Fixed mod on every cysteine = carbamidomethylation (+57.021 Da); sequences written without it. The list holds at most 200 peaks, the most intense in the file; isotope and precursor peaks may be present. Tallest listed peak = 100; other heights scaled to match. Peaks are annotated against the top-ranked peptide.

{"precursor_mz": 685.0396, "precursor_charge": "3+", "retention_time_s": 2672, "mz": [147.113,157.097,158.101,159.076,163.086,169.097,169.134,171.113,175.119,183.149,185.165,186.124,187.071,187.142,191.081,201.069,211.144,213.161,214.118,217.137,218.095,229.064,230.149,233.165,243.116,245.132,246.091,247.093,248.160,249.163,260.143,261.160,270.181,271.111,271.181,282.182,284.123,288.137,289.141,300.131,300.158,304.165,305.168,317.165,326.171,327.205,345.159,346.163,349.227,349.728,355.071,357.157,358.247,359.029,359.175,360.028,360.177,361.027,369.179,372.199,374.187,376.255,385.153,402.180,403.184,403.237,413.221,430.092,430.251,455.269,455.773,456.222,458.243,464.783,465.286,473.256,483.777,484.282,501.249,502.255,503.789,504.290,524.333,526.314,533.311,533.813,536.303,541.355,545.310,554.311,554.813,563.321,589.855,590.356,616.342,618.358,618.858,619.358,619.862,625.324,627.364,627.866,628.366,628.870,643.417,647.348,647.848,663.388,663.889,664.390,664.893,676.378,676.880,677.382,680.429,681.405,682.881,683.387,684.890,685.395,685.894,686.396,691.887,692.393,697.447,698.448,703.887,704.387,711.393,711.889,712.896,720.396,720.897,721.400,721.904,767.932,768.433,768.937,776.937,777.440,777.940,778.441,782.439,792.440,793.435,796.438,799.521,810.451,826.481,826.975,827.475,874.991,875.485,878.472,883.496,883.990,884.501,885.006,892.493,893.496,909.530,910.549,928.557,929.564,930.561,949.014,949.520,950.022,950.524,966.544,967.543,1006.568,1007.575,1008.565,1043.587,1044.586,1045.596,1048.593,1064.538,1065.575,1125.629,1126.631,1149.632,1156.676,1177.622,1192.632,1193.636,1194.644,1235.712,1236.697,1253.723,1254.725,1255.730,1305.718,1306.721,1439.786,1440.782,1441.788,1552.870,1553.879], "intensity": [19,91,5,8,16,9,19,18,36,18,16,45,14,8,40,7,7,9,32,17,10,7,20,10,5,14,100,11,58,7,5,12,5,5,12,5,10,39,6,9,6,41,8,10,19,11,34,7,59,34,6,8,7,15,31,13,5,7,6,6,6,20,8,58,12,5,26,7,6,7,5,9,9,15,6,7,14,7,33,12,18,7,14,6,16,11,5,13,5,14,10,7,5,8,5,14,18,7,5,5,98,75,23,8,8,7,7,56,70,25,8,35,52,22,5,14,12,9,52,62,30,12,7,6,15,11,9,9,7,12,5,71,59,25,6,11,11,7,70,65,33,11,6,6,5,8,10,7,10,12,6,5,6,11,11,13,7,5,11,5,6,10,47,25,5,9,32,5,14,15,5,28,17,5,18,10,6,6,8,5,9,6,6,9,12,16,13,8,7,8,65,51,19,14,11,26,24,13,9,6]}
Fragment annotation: 147.113: y1 +K, 248.160: y2 +T, 376.255: y3 +K, 643.417: y6 +GPI, 799.521: y7 +R, 928.557: y8 +E, 464.783: y8²⁺, 1043.587: y9 +D, 1156.676: y10 +I, 1253.723: y11 +P, 627.364: y11²⁺, 691.887: y12²⁺ +E, 1439.786: y13 +G, 720.396: y13²⁺, 1552.870: y14 +I, 776.937: y14²⁺, 826.481: y15²⁺ +V, 883.496: y16²⁺ +N, 949.014: y17²⁺ +M, 157.097: b1 +(carb)-I, 288.137: b2 +M, 402.180: b3 +N, 501.249: b4 +V, 230.149: y2-H2O, 358.247: y3-H2O, 910.549: y8-H2O, 1235.712: y11-H2O, 1236.697: y11-NH3, 618.358: y11-H2O²⁺, 682.881: y12-H2O²⁺, 711.393: y13-H2O²⁺, 711.889: y13-NH3²⁺, 767.932: y14-H2O²⁺, 385.153: b3-NH3, 260.143: a2, 374.187: a3, 473.256: a4, 159.076: int GE-CO, 171.113: int IG, 183.149: int PI-CO, 185.165: int VI-CO, 186.124: int NV-CO, 187.071: int GE, 211.144: int PI, 213.161: int VI, 214.118: int NV, 218.095: int MN-CO, 246.091: int MN, 270.181: int VIG, 284.123: int GEP, 326.171: int PID, 327.205: int NVI, 345.159: int MNV, 458.243: int MNVI, 158.101: b1 isotope, 247.093: int MN isotope, 249.163: y2 isotope, 289.141: b2 isotope, 346.163: int MNV isotope, 403.184: b3 isotope, 465.286: y8²⁺ isotope, 502.255: b4 isotope, 618.858: y11-H2O²⁺ isotope, 619.358: y11-H2O²⁺ 2nd isotope, 619.862: y11-H2O²⁺ 3rd isotope, 627.866: y11²⁺ isotope, 628.366: y11²⁺ 2nd isotope, 628.870: y11²⁺ 3rd isotope, 683.387: y12-H2O²⁺ isotope, 692.393: y12²⁺ isotope, 720.897: y13²⁺ isotope, 721.400: y13²⁺ 2nd isotope, 721.904: y13²⁺ 3rd isotope, 768.433: y14-H2O²⁺ isotope, 768.937: y14-H2O²⁺ 2nd isotope, 777.440: y14²⁺ isotope, 777.940: y14²⁺ 2nd isotope, 778.441: y14²⁺ 3rd isotope, 826.975: y15²⁺ isotope, 827.475: y15²⁺ 2nd isotope, 883.990: y16²⁺ isotope, 929.564: y8 isotope, 930.561: y8 2nd isotope, 1044.586: y9 isotope, 1045.596: y9 2nd isotope, 1254.725: y11 isotope, 1255.730: y11 2nd isotope, 1440.782: y13 isotope, 1441.788: y13 2nd isotope, 1553.879: y14 isotope
Proposed sequence: (carb)-IMNVIGEPIDERGPIKTK
Certainty: secure, 99%
Runners-up: none found
Modifications: carbamylation on the N-terminus; Precursor mass error: -3.3 ppm; Matched intensity: 55%; Residues whose order the peaks leave open: G13-I15

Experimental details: Source species: Homo sapiens. enzyme=trypsin. The fragmentation method was HCD.